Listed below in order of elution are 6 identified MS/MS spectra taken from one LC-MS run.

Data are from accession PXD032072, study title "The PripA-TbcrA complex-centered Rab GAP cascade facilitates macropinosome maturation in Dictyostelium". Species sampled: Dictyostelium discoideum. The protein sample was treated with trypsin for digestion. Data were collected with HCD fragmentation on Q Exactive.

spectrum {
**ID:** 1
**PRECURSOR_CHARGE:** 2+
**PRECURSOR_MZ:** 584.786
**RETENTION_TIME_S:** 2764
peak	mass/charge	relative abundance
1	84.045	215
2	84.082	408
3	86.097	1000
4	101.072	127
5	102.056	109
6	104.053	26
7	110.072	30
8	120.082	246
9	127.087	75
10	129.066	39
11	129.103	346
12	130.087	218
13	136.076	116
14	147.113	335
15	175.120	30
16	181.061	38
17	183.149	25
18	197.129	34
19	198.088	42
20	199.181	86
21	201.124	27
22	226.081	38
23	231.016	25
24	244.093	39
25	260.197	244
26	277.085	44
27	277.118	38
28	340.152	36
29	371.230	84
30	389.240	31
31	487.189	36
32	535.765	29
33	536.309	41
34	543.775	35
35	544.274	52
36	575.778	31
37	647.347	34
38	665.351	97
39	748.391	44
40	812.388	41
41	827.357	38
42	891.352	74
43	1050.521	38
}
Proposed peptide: QDLM(ox)EFEIK (high)
Molecular formula: C51H81N11O18S; Bond coverage: 7 of 8; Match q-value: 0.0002; Protein match: PH domain-containing protein DDB_G0275795 (DDB_G0275795, Q1ZXL0); Neutral mass: 1167.557 Da; Residues whose order the peaks leave open: Q1-D2
Peak labels: 147.113 -> y1 | 260.197 -> y2 | 389.240 -> y3 | 536.309 -> y4 | 665.351 -> y5 | 812.388 -> y6 | 244.093 -> b2 | 129.103 -> y1-H2O | 130.087 -> y1-NH3 | 371.230 -> y3-H2O | 647.347 -> y5-H2O | 748.391 -> y6-CH4SO | 226.081 -> b2-H2O | 340.152 -> b3-NH3 | 487.189 -> b4-NH3 | 891.352 -> b7-H2O | 101.072 -> a1 | 575.778 -> precursor-H2O^2+ | 277.085 -> int. M(ox)E | 277.118 -> int. EF | 84.045 -> E-H2O immonium | 84.082 -> K-NH3 immonium | 86.097 -> L/I immonium | 102.056 -> E immonium | 104.053 -> M immonium | 120.082 -> F immonium

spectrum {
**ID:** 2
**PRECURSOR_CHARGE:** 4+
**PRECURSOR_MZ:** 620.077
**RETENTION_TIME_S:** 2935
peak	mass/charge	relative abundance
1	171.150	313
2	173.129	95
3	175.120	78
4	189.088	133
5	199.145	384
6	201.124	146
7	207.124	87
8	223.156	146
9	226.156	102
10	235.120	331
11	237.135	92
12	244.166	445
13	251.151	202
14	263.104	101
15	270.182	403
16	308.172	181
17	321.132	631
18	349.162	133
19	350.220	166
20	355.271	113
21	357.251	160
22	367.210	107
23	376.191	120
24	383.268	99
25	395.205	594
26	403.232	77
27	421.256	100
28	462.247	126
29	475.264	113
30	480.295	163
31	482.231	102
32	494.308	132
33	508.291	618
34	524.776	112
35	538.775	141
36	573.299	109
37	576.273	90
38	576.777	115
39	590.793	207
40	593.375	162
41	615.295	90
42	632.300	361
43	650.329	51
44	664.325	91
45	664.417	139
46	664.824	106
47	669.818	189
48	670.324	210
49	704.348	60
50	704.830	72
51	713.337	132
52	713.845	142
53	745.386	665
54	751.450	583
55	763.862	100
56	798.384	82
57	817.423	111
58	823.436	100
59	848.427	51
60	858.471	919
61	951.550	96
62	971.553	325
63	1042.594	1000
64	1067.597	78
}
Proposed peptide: STPHNLKEEDLFDSISAVHIPK (fairly high)
Molecular formula: C110H173N29O36; Bond coverage: 10 of 21; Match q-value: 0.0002; Protein match: Regulator of chromosome condensation domain-containing protein (DDB_G0282575, Q54SA3); Neutral mass: 2476.279 Da; Residues whose order the peaks leave open: S1-T2, P3-L6, K7-D10, L11-D13, S14-I15, P21-K22
Peak labels: 244.166 -> y2 | 357.251 -> y3 | 494.308 -> y4 | 593.375 -> y5 | 664.417 -> y6 | 751.450 -> y7 | 251.151 -> y7^3+ | 189.088 -> b2 | 650.329 -> b6 | 576.273 -> b10^2+ | 763.862 -> b13^2+ | 226.156 -> y2-H2O | 308.172 -> int. AVH | 349.162 -> int. PHN | 350.220 -> int. VHI | 395.205 -> int. SAVH | 421.256 -> int. AVHI | 462.247 -> int. PHNL | 576.777 -> b10^2+ isotope

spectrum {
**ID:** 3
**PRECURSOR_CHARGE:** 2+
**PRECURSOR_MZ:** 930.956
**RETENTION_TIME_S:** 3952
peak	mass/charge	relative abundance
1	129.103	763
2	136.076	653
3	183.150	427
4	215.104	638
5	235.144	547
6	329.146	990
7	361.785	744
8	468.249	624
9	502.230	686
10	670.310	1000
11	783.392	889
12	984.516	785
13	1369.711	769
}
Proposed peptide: VDNYGELSSILSDYTGK (fairly high)
Molecular formula: C81H125N19O31; Bond coverage: 6 of 16; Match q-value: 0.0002; Protein match: NACHT domain-containing protein (DDB_G0293032, Q54CE3); Neutral mass: 1859.897 Da; Residues whose order the peaks leave open: V1-D2, G5-I10, S12-D13, Y14-K17
Peak labels: 468.249 -> y4 | 670.310 -> y6 | 783.392 -> y7 | 1369.711 -> y13 | 215.104 -> b2 | 329.146 -> b3 | 129.103 -> y1-H2O | 136.076 -> Y immonium

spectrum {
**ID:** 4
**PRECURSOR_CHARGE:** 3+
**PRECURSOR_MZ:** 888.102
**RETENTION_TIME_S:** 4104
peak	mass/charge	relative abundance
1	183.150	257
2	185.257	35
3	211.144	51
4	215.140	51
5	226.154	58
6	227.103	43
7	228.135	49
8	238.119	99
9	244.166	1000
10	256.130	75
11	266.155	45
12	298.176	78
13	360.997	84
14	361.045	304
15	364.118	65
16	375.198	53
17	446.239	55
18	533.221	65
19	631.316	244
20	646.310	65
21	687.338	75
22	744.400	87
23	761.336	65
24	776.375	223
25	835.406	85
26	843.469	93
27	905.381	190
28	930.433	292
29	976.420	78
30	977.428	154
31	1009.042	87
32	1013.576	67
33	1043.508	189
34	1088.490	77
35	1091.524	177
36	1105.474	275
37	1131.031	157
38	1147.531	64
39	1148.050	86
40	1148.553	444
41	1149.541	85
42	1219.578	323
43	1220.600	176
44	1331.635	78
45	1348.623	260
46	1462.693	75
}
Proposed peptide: ASPISM(ox)ELQDLIEAGSDISSKDDPK (fairly high)
Molecular formula: C111H184N28O45S; Bond coverage: 10 of 24; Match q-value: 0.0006; Protein match: Elongation factor 2 (efbA, P15112); Neutral mass: 2661.284 Da; Residues whose order the peaks leave open: A1-S2, S5-D10, S16-I18, S19-D23, P24-K25
Peak labels: 244.166 -> y2 | 776.375 -> y7 | 1091.524 -> y10 | 1148.553 -> y11 | 1219.578 -> y12 | 1348.623 -> y13 | 1147.531 -> y21^2+ | 835.406 -> y23^3+ | 256.130 -> b3 | 1088.490 -> b10 | 226.154 -> y2-H2O | 238.119 -> b3-H2O | 228.135 -> a3 | 1331.635 -> precursor^2+ | 183.150 -> int. PI-CO | 211.144 -> int. PI | 298.176 -> int. SPI | 364.118 -> int. SM(ox)E | 687.338 -> int. PISM(ox)EL

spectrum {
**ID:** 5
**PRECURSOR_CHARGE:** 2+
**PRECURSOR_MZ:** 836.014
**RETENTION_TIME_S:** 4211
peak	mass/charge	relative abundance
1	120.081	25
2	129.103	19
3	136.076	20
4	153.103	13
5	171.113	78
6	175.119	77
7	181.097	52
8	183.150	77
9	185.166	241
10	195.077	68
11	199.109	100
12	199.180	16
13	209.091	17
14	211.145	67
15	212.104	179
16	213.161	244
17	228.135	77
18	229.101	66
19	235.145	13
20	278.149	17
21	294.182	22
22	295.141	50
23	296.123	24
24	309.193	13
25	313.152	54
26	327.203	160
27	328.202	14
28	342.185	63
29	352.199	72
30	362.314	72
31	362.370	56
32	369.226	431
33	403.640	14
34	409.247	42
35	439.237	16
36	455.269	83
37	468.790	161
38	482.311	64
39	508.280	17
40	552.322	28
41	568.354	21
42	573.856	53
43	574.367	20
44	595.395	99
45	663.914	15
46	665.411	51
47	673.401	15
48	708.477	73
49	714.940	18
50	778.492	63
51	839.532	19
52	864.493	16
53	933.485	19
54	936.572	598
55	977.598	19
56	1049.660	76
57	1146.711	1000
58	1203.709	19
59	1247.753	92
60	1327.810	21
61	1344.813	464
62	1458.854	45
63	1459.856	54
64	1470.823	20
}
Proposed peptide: VLNPTPLPMILIPPR (high)
Molecular formula: C79H135N19O18S; Bond coverage: 11 of 14; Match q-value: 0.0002; Protein match: Major vault protein beta (mvpB, P54659); Neutral mass: 1670.013 Da; Residues whose order the peaks leave open: V1-L2, P8-M9
Peak labels: 175.119 -> y1 | 369.226 -> y3 | 482.311 -> y4 | 595.395 -> y5 | 708.477 -> y6 | 936.572 -> y8 | 468.790 -> y8^2+ | 1049.660 -> y9 | 1146.711 -> y10 | 573.856 -> y10^2+ | 1247.753 -> y11 | 1344.813 -> y12 | 1458.854 -> y13 | 213.161 -> b2 | 327.203 -> b3 | 352.199 -> y3-NH3 | 309.193 -> b3-H2O | 508.280 -> b5-NH3 | 185.166 -> a2 | 171.113 -> int. PT-CO | 181.097 -> int. PT-H2O | 183.150 -> int. PL-CO | 199.109 -> int. PT | 211.145 -> int. PL | 212.104 -> int. NP | 228.135 -> int. LN | 229.101 -> int. PM | 295.141 -> int. NPT-H2O | 313.152 -> int. NPT | 342.185 -> int. LPM | 409.247 -> int. PTPL | 439.237 -> int. PLPM | 455.269 -> int. LPMI | 552.322 -> int. PLPMI | 568.354 -> int. PMILI | 665.411 -> int. PLPMIL | 1459.856 -> y13 isotope

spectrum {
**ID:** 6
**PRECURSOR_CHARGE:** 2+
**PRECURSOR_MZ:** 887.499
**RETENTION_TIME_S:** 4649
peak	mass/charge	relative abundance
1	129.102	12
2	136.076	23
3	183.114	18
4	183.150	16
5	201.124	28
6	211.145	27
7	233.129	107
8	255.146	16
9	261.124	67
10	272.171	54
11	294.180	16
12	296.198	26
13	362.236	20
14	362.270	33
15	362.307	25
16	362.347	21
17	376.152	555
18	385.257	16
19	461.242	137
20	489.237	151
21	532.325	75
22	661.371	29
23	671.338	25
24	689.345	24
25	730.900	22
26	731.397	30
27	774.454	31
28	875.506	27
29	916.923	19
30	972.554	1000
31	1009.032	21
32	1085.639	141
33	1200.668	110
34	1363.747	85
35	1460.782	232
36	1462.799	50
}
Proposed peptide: LSLPYDIPTIEFLPR (high)
Molecular formula: C85H132N18O23; Bond coverage: 12 of 14; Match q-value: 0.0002; Protein match: Uncharacterized protein (DDB_G0291798, Q54E54); Neutral mass: 1772.983 Da; Residues whose order the peaks leave open: L1-S2, P14-R15
Peak labels: 272.171 -> y2 | 385.257 -> y3 | 532.325 -> y4 | 661.371 -> y5 | 774.454 -> y6 | 875.506 -> y7 | 972.554 -> y8 | 1085.639 -> y9 | 1200.668 -> y10 | 1363.747 -> y11 | 1460.782 -> y12 | 730.900 -> y12^2+ | 201.124 -> b2 | 689.345 -> b6 | 255.146 -> y2-NH3 | 183.114 -> b2-H2O | 296.198 -> b3-H2O | 671.338 -> b6-H2O | 183.150 -> int. LP-CO | 211.145 -> int. LP | 233.129 -> int. PY-CO | 261.124 -> int. PY | 376.152 -> int. PYD | 461.242 -> int. SLPY | 489.237 -> int. LPYD | 136.076 -> Y immonium | 731.397 -> y12^2+ isotope